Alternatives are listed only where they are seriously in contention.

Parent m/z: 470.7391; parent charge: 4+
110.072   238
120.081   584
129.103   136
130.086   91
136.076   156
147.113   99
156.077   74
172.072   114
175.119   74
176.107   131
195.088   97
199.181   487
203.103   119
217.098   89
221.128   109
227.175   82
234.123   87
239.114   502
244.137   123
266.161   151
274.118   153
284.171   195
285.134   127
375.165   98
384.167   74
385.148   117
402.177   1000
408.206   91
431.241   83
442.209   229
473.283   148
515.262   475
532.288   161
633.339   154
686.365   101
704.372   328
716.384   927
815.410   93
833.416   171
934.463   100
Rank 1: THYLLGNFTEATTFHK, 0.99
Molecular formula: C87H126N22O25 | Calculated mass: 1878.9264 Da | Share of listed intensity explained: 71% | Cleavages seen: 11 of 15 | Protein match: G-protein-signaling modulator 1 (GPSM1, Q86YR5) | Residues: 218-233 | Neutral mass: 1878.927 Da
Peaks accounted for:
147.113	y1
284.171	y2
431.241	y3
532.288	y4
633.339	y5
704.372	y6
833.416	y7
934.463	y8
239.114	b2
402.177	b3
515.262	b4
129.103	y1-H2O
130.086	y1-NH3
266.161	y2-H2O
686.365	y6-H2O
815.410	y7-H2O
408.206	y7-H2O 2+
384.167	b3-H2O
172.072	GN internal
199.181	LL-CO internal
203.103	TT internal
227.175	LL internal
285.134	FH internal
110.072	immonium H
120.081	immonium F
136.076	immonium Y

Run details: The sample comes from Homo sapiens. Fragmentation: HCD.